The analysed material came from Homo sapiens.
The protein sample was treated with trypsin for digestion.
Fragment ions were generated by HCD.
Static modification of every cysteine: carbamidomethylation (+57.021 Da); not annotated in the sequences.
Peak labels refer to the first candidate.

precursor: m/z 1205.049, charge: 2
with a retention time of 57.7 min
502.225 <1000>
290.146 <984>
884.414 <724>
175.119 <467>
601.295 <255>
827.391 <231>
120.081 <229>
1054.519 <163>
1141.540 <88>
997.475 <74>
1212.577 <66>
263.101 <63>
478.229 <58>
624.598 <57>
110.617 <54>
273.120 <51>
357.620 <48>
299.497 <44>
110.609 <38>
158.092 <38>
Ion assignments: {"175.119": "y1 +R", "290.146": "y2 +D", "502.225": "y4 +PD", "601.295": "y5 +V", "827.391": "y7 +PE", "884.414": "y8 +G", "1054.519": "y10 +GI", "1141.540": "y11 +S", "1212.577": "y12 +A", "158.092": "y1-NH3", "273.120": "y2-NH3", "263.101": "internal-FD", "120.081": "imm. F"}
Best candidate: GLFDFMLEDEASGIGPEVPDDR [90%]
Theoretical neutral mass: 2408.0842 Da; Matched intensity: 92%; Bond coverage: 9 of 21; Order not fixed by the main ion series: G1-E10, G13-I14, P16-E17, P19-D20